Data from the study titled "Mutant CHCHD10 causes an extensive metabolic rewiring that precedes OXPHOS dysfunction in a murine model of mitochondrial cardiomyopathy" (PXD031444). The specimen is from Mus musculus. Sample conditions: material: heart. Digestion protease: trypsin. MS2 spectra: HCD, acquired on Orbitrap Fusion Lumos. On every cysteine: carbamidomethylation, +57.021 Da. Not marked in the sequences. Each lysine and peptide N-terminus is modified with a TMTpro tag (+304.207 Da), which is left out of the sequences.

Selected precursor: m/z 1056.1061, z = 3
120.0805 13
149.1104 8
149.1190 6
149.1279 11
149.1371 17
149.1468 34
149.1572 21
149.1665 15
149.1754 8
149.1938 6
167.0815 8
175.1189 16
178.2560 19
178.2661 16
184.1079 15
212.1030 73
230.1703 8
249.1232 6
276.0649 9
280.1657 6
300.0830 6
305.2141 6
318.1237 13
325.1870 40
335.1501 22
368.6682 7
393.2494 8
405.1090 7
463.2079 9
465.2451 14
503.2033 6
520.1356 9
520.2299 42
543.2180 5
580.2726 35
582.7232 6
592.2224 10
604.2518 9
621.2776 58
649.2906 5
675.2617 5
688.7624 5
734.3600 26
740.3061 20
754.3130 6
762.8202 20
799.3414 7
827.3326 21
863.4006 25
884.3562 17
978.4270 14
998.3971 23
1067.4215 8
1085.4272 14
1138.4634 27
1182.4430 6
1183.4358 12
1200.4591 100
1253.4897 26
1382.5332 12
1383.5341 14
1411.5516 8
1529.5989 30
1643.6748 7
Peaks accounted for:
mz,ion
175.1189,y1 +R
335.1501,y2 +C
463.2079,y3 +Q
520.2299,y4 +G
621.2776,y5 +T
734.3600,y6 +I
863.4006,y7 +E
978.4270,y8 +D
1138.4634,y9 +C
1253.4897,y10 +D
1382.5332,y11 +E
1529.5989,y12 +F
465.2451,b1 +C
580.2726,b2 +D
740.3061,b3 +C
827.3326,b4 +S
884.3562,b5 +G
998.3971,b6 +N
1085.4272,b7 +S
1200.4591,b8 +D
1411.5516,b10 +PN
318.1237,y2-NH3
503.2033,y4-NH3
604.2518,y5-NH3
1067.4215,b7-H2O
1182.4430,b8-H2O
1183.4358,b8-NH3
799.3414,a4
184.1079,int. PN-CO
212.1030,int. PN
276.0649,int. DC
325.1870,int. PNL
405.1090,int. EDC
520.1356,int. EDCD
120.0805,Imm-F
305.2141,intact tag
1383.5341,y11 M+1
Suggested sequence: CDCSGNSDPNLIFEDCDEITGQCR
Chance of being right: 90%
Not ruled out: none
Calculated monoisotopic mass: 3165.3068 Da
Bond coverage: 21 of 23
Source protein: Laminin subunit alpha-4 (Lama4, P97927)
Organism: Mus musculus
Observed mass: 3165.296 Da